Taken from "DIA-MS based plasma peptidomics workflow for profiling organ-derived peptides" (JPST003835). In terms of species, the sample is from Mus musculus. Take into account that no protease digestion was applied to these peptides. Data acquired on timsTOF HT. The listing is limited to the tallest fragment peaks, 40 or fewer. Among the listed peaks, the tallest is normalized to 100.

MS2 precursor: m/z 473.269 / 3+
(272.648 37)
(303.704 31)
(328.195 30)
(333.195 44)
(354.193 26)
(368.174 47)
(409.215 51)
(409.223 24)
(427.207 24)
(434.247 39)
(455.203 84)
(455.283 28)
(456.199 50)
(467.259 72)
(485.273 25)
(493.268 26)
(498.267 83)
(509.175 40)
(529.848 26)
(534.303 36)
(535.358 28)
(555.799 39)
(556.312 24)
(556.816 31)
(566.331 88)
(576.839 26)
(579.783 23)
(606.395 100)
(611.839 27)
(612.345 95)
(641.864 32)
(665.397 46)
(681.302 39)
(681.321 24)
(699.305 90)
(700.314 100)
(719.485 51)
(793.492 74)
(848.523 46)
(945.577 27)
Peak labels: {"535.358": "y4", "606.395": "y5 +A", "303.704": "y5^2", "719.485": "y6 +I", "848.523": "y7 +E", "945.577": "y8 +P", "699.305": "b6", "368.174": "b3-18", "455.203": "b4-18", "681.302": "b6-18", "467.259": "prec-18^3"}
Candidates, best first:
* HTFSPEIAKFLK (0.90)
Modifications: none | Chemical formula: C68H104N16O17 | Monoisotopic mass: 1416.7765 Da | Matched intensity: 34% | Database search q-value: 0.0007 | From protein: Protein disulfide-isomerase A4 (Pdia4, P08003) | Location: 331-342 | Residues the ladder does not order: H1-S4, K9-K12